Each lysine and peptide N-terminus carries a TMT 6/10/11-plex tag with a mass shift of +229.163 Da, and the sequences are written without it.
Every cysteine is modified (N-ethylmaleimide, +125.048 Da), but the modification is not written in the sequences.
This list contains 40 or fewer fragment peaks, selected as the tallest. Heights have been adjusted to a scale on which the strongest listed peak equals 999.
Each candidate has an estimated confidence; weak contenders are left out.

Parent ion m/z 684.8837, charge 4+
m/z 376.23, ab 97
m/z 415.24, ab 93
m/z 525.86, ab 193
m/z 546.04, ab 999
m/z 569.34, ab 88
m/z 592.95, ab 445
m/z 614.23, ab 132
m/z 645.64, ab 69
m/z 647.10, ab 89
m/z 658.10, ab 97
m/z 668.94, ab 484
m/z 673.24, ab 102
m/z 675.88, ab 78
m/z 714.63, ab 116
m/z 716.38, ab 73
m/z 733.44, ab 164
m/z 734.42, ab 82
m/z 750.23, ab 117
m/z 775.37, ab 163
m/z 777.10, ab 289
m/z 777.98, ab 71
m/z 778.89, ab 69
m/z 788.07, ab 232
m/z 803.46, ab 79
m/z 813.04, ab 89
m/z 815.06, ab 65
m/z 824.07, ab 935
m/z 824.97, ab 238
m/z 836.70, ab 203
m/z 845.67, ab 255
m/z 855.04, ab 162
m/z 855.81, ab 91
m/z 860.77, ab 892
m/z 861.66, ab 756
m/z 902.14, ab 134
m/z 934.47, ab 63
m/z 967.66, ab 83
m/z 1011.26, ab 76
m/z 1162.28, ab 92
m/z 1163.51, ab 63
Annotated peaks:
376.23: y1
733.44: y4
546.04: y5++
658.10: y7++
714.63: y8++
788.07: y9++
525.86: y9+++
845.67: y10++
902.14: y11++
967.66: y12++
645.64: y12+++
1011.26: y13++
813.04: y17+++
415.24: b2
569.34: b4
716.38: b5
803.46: b6
934.47: b7
824.07: b13++
815.06: b13-H2O++
734.42: y4 iso1
What it could be:
1. ANPGFSMLDFLSDKPFIK, carrying a sodium ion in place of a proton (+21.982 Da) at an undetermined site (confidence 90%)
Source protein: Adipocyte plasma membrane-associated protein (Apmap, Q9D7N9); Position in protein: 324-341; Taxon: Mus musculus; Observed mass: 2735.506 Da

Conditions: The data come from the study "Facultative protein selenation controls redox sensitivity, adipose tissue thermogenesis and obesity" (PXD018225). The sample comes from Mus musculus. Enzymatic digestion was performed using trypsin. Recorded with CID fragmentation (instrument: LTQ Orbitrap Velos). Fragment m/z values are accurate only to about 0.5.